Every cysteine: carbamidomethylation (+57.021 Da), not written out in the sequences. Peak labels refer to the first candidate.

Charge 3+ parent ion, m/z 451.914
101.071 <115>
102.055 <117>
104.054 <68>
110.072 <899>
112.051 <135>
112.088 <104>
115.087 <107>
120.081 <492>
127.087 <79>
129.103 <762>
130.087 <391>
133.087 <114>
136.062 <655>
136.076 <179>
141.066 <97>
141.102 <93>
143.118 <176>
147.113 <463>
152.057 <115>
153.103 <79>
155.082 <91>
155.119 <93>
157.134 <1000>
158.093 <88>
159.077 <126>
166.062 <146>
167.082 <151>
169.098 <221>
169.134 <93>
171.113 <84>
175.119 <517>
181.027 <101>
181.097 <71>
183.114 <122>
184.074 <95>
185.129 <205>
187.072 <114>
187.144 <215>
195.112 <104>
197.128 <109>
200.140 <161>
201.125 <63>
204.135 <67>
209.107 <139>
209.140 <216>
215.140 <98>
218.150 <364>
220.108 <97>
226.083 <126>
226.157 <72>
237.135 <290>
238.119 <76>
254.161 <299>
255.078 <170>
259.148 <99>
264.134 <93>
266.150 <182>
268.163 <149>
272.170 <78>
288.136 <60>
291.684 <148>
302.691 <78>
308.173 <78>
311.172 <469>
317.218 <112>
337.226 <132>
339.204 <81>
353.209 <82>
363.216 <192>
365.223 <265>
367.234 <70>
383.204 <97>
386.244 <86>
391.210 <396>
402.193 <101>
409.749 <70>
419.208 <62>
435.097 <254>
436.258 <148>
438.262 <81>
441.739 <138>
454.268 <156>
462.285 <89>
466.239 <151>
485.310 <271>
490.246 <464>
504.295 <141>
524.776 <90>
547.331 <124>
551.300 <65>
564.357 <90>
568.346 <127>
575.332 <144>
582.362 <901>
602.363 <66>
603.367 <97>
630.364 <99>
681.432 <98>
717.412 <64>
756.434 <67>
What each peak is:
m/z 147.113: y1
m/z 218.150: y2
m/z 317.218: y3
m/z 485.310: y5
m/z 582.362: y6
m/z 291.684: y6²⁺
m/z 681.432: y7
m/z 409.749: y8²⁺
m/z 185.129: b2
m/z 129.103: y1-H2O
m/z 130.087: y1-NH3
m/z 200.140: y2-H2O
m/z 201.125: y2-NH3
m/z 367.234: b4-H3PO4
m/z 575.332: b6-H3PO4
m/z 157.134: a2
m/z 266.150: int PPA
m/z 308.173: int AHV
m/z 339.204: int PAVA
m/z 436.258: int PPAVA
m/z 110.072: immonium H
Peptide candidates:
#1 ALS(+79.97)LAHVPPAVAK, probability 0.99
Modified residues: phosphorylation on S3; Monoisotopic mass: 1352.7217 Da; Bond coverage: 8 of 12; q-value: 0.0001; Species: Neurospora crassa; Precursor neutral mass: 1352.720 Da; Stretches of unproven order: A1-L2, S3-A5, P9-A10

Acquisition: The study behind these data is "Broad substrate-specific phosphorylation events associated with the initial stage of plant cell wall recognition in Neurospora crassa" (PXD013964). Material from Neurospora crassa was analysed. Sample details: strain: FGSC 2489; genotype: wild type; medium: Vogel's salts, pre-grown on 2% sucrose; treatment: D-xylose; dose: 2 mM; time: 2 minute; extract: IMAC phosphopeptide enrichment. Enzyme: trypsin. Spectra from Q Exactive.